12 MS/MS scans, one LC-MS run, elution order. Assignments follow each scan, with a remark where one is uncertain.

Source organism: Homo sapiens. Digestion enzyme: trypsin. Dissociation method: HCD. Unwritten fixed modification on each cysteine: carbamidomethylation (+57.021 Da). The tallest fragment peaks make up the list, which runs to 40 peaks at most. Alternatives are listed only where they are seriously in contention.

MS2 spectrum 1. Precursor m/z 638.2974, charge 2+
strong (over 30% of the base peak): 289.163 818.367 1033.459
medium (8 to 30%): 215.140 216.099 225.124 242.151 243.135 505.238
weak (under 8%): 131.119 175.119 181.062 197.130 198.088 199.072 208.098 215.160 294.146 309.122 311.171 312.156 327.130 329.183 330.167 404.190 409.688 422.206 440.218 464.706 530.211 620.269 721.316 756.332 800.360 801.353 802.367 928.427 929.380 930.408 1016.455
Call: LQ(+0.98)SQPTDTDGGR [leaning, 80%]; or LQSQPTDTDGGR selected as M+1 [doubtful, 15%]
Labelled peaks for the leading candidate: y1 at 175.119, int SQ-H2O at 198.088, a2 at 215.140, int SQ at 216.099, b2-H2O at 225.124, b2 at 243.135, y3 at 289.163, b3-H2O at 312.156, b3 at 330.167, y4 at 404.190, y8²⁺ at 409.688, b4-H2O at 440.218, y5 at 505.238, int PTDTD at 530.211, y6 at 620.269, y7 at 721.316, y8-H2O at 800.360, y8 at 818.367, y10 at 1033.459

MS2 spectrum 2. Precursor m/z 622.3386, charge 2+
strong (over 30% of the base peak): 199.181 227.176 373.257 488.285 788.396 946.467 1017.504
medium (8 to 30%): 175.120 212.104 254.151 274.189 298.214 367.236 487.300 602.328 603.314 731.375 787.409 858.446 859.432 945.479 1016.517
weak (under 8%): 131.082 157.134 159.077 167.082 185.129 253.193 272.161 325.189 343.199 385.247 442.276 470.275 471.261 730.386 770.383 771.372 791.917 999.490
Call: LLASAGQDN(+0.98)VVR [fairly confident, 95%]
Labelled peaks: int AS-CO at 131.082, int LA-CO at 157.134, int AS at 159.077, y1 at 175.120, int LA at 185.129, a2 at 199.181, b2 at 227.176, int LAS-H2O at 254.151, int LAS at 272.161, y2 at 274.189, b3 at 298.214, int LASA at 343.199, b4-H2O at 367.236, y3 at 373.257, b4 at 385.247, y4-H2O at 470.275, y4-NH3 at 471.261, y4 at 488.285, y5 at 603.314, y6 at 731.375, y7-H2O at 770.383, y7-NH3 at 771.372, y7 at 788.396, y8 at 859.432, y9 at 946.467, y10-H2O at 999.490, y10 at 1017.504

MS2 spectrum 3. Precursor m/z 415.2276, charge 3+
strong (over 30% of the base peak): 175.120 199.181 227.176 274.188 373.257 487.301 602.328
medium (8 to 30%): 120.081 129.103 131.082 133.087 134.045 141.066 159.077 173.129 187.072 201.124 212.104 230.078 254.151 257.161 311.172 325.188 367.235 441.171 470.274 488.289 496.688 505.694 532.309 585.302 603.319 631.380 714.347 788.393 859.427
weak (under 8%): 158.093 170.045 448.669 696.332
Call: LLASAGQ(+0.98)DNVVR [leaning, 80%]; or LLASAGQDN(+0.98)VVR [doubtful, 20%]
Labelled peaks for the leading candidate: int AS-CO at 131.082, int AS-H2O at 141.066, y1-NH3 at 158.093, int AS at 159.077, y1 at 175.120, int GQ(+0.98) at 187.072, a2 at 199.181, b2 at 227.176, int DN at 230.078, y2-NH3 at 257.161, y2 at 274.188, b4-H2O at 367.235, y3 at 373.257, y4-NH3 at 470.274, y4 at 487.301, y5-NH3 at 585.302, y5 at 602.328, y6-NH3 at 714.347, y7 at 788.393, y8 at 859.427

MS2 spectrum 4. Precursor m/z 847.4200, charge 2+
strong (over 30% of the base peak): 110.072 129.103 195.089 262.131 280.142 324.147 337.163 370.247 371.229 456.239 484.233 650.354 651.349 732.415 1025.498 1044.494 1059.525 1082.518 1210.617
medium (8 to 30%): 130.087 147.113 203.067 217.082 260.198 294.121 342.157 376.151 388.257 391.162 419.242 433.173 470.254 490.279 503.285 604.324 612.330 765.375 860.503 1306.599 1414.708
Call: AAHGFKGPYDFDQIK [confident, 99%]
Labelled peaks: imm. H at 110.072, y1-H2O at 129.103, y1-NH3 at 130.087, y1 at 147.113, int HG at 195.089, y2 at 260.198, b3-H2O at 262.131, b3 at 280.142, b4 at 337.163, int HGF at 342.157, y3-H2O at 370.247, y3-NH3 at 371.229, int PYD at 376.151, y3 at 388.257, int FDQ at 391.162, int GPYD at 433.173, a5 at 456.239, int HGFK at 470.254, b5 at 484.233, y4 at 503.285, b6 at 612.330, y5 at 650.354, y6 at 765.375, y8 at 1025.498, b10 at 1044.494, y9 at 1082.518, y10 at 1210.617, b12 at 1306.599, y12 at 1414.708

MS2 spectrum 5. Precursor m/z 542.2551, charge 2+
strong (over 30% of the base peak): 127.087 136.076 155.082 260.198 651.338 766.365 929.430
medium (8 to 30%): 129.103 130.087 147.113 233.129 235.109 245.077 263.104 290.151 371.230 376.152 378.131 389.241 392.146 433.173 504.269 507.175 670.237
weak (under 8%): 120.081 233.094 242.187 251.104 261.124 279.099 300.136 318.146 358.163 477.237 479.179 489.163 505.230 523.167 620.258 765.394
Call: GPYDFDQ(+0.98)IK [confident, 99%]
Labelled peaks: imm. F at 120.081, a2 at 127.087, y1-H2O at 129.103, y1-NH3 at 130.087, imm. Y at 136.076, y1 at 147.113, b2 at 155.082, int PY-CO at 233.129, int DF-CO at 235.109, y2-H2O at 242.187, int DQ(+0.98) at 245.077, int YD-CO at 251.104, y2 at 260.198, int PY at 261.124, int DF at 263.104, int YD at 279.099, a3 at 290.151, b3-H2O at 300.136, b3 at 318.146, int DQ(+0.98)I at 358.163, y3-H2O at 371.230, int PYD at 376.152, int DFD at 378.131, y3 at 389.241, int FDQ(+0.98) at 392.146, b4 at 433.173, y4 at 504.269, y8-NH3²⁺ at 505.230, int DFDQ(+0.98) at 507.175, y5 at 651.338, y6 at 766.365, y7 at 929.430

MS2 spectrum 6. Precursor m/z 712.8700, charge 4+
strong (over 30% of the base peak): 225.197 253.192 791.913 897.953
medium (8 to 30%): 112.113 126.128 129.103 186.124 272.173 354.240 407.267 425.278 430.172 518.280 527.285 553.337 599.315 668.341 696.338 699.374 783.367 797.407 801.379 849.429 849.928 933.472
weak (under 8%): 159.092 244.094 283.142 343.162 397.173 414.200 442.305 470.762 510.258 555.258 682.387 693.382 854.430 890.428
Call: (+42.01)-IVTAQENGKAPDGQTVAGEVMGPQRPR [fairly confident, 90%]
Labelled peaks: y2 at 272.173, int GPQ at 283.142, y8²⁺ at 470.762, y11²⁺ at 599.315, y6-NH3 at 693.382, y13²⁺ at 699.374, y15²⁺ at 791.913, y16²⁺ at 849.429, y16²⁺ 13C at 849.928, y17²⁺ at 897.953, y18²⁺ at 933.472

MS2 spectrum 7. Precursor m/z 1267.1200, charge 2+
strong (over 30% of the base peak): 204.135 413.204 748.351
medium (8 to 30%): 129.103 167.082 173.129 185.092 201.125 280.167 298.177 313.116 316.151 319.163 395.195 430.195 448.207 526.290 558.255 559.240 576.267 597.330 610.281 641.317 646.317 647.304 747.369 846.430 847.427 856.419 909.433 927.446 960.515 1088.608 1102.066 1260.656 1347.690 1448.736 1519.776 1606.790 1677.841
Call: DSQPSLDLASATSGDKIVTAQEN(+0.98)GK [confident, 99%]
Labelled peaks: y1-H2O at 129.103, int PS-H2O at 167.082, int SL-CO at 173.129, int PS at 185.092, int SL at 201.125, y2 at 204.135, int PSL-H2O at 280.167, int PSL at 298.177, b3-H2O at 313.116, int SLD at 316.151, y3 at 319.163, int PSLD at 413.204, y4-H2O at 430.195, y4 at 448.207, int PSLDL at 526.290, y5-H2O at 558.255, y5-NH3 at 559.240, y5 at 576.267, int PSLDLA at 597.330, b6-H2O at 610.281, y6 at 647.304, y7 at 748.351, y8 at 847.427, b8 at 856.419, b9-H2O at 909.433, b9 at 927.446, y9 at 960.515, y10 at 1088.608, y22²⁺ at 1102.066, y12 at 1260.656, y13 at 1347.690, y14 at 1448.736, y15 at 1519.776, y16 at 1606.790, y17 at 1677.841

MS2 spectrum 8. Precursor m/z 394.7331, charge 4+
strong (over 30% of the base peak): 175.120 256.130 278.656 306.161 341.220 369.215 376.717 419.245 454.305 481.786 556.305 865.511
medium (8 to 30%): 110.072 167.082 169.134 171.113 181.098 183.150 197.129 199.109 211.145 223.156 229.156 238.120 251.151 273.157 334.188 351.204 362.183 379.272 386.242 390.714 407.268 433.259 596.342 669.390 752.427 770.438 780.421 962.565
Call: LPTGINPLTLHIMR [confident, 99%]
Labelled peaks: imm. H at 110.072, int GI at 171.113, y1 at 175.120, int PT-H2O at 181.098, a2 at 183.150, int PT at 199.109, b2 at 211.145, int LH-CO at 223.156, int PTG-H2O at 238.120, int LH at 251.151, int PTG at 256.130, y4²⁺ at 278.656, y2 at 306.161, a4 at 341.220, b4-H2O at 351.204, b4 at 369.215, y6-H2O²⁺ at 376.717, y3 at 419.245, y7-H2O²⁺ at 433.259, y8-H2O²⁺ at 481.786, y4 at 556.305, b6 at 596.342, y5 at 669.390, y6-H2O at 752.427, y6 at 770.438, y7-H2O at 865.511, y8-H2O at 962.565

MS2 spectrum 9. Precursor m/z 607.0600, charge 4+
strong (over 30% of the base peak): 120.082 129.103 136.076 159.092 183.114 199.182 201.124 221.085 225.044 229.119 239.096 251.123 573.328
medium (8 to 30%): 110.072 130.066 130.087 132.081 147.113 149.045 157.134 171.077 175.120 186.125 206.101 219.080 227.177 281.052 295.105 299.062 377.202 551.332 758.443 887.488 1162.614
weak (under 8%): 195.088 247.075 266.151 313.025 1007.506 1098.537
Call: LDMFGNDDKLIFQEGKPVTEK selected as M+1 [fairly confident, 85%]
Labelled peaks: imm. F at 120.082, y1-H2O at 129.103, y1-NH3 at 130.087, y1 at 147.113, a2 at 201.124, b2 at 229.119, y3 at 377.202, y5 at 573.328, y7 at 758.443, y8 at 887.488, y10 at 1162.614

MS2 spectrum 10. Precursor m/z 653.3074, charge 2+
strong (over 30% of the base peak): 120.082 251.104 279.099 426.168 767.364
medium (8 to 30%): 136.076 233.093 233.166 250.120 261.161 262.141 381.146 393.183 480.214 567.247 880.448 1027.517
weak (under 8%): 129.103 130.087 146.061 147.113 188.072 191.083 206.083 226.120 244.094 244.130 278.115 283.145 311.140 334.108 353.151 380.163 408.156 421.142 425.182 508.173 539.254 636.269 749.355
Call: N(+0.98)YFLLSSSMDK [confident, 99%]
Labelled peaks: imm. F at 120.082, y1-H2O at 129.103, y1-NH3 at 130.087, imm. Y at 136.076, y1 at 147.113, int FL-CO at 233.166, y2-H2O at 244.130, a2 at 251.104, int FL at 261.161, y2 at 262.141, b2 at 279.099, int YF-CO at 283.145, int YF at 311.140, int SMD at 334.108, y3 at 393.183, b3-H2O at 408.156, int SSMD at 421.142, b3 at 426.168, y4 at 480.214, b4 at 539.254, y5 at 567.247, y6-H2O at 636.269, y7-H2O at 749.355, y7 at 767.364, y8 at 880.448, y9 at 1027.517

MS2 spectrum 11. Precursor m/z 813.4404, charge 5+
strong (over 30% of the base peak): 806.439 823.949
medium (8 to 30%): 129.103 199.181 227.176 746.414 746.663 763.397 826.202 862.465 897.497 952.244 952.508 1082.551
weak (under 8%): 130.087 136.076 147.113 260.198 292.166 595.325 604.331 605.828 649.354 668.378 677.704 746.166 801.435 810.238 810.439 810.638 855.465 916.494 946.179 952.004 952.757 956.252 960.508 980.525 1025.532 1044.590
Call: ILVTSNDSRIRLYDLRDLSLSMKYKGYVNSSSQIK [fairly confident, 90%]
Labelled peaks: y1-H2O at 129.103, y1-NH3 at 130.087, imm. Y at 136.076, y1 at 147.113, a2 at 199.181, b2 at 227.176, y2 at 260.198, int KY at 292.166, y11²⁺ at 605.828, y6 at 649.354, b17³⁺ at 677.704, y7 at 763.397, y21³⁺ at 806.439, b14²⁺ at 823.949, y8 at 862.465, b23³⁺ at 897.497, y17²⁺ at 960.508, y9 at 1025.532, y10 at 1082.551

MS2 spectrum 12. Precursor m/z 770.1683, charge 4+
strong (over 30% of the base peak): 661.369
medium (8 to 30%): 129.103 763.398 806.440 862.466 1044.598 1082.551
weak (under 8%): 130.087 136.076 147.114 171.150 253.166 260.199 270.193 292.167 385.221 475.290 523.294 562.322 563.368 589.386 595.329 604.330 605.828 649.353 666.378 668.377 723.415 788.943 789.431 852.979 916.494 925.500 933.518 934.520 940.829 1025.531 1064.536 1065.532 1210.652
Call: IRLYDLRDLSLSMKYKGYVNSSSQIK [confident, 99%]
Labelled peaks: y1-H2O at 129.103, y1-NH3 at 130.087, imm. Y at 136.076, y1 at 147.114, b2-NH3 at 253.166, y2 at 260.199, b2 at 270.193, int KY at 292.167, int DLR at 385.221, y4 at 475.290, b8²⁺ at 523.294, y5 at 562.322, y11²⁺ at 605.828, y6 at 649.353, b5 at 661.369, b12²⁺ at 723.415, y7 at 763.398, y21³⁺ at 806.440, b14²⁺ at 852.979, y8 at 862.466, b15-H2O²⁺ at 925.500, b15²⁺ at 934.520, y9 at 1025.531, y10-H2O at 1064.536, y10-NH3 at 1065.532, y10 at 1082.551, y11 at 1210.652